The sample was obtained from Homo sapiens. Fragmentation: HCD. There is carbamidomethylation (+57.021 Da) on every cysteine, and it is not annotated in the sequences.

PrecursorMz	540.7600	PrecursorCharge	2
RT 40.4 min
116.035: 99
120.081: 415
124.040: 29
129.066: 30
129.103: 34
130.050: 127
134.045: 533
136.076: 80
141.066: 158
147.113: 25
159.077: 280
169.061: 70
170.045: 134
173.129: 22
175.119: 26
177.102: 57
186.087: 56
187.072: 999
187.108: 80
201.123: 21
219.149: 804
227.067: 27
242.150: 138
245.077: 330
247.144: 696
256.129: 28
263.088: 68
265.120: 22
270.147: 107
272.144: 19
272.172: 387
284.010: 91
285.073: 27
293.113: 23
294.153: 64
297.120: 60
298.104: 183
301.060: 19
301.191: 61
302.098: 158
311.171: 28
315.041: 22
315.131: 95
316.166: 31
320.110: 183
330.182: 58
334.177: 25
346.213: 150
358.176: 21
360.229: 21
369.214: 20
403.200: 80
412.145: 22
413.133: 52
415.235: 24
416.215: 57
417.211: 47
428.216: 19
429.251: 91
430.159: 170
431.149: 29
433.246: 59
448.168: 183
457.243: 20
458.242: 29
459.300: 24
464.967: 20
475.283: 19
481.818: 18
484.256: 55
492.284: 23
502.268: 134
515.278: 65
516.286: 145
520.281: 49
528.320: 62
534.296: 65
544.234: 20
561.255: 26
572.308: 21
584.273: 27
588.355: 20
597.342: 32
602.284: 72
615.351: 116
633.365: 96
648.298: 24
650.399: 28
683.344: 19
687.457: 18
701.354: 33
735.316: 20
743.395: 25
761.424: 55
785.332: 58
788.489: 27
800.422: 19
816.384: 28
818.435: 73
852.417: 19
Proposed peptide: FVVSSLQGED [90%]
PTMs: none
Elemental formula: C47H73N11O18
Calculated monoisotopic mass: 1079.5135 Da
Matched intensity: 66%
Measured neutral mass: 1079.505 Da
Fragment annotation:
187.072 → int. GE
219.149 → a2
247.144 → b2
134.045 → y1
120.081 → imm(F)
245.077 → y2-H2O
159.077 → int. GE-CO
320.110 → y3
448.168 → y4
430.159 → y4-H2O
302.098 → y3-H2O
346.213 → b3
242.150 → int. LQ
502.268 → b5-H2O
615.351 → b6-H2O
116.035 → y1-H2O
633.365 → b6
315.131 → int. QGE
187.108 → int. VS
818.435 → b8
169.061 → int. GE-H2O
263.088 → y2
297.120 → int. QGE-H2O
433.246 → b4
416.215 → int. SSLQ
186.087 → int. QG
761.424 → b7
520.281 → b5
561.255 → y5
415.235 → b4-H2O
492.284 → a5
173.129 → int. SL-CO
201.123 → int. SL
735.316 → y7
428.216 → int. LQGE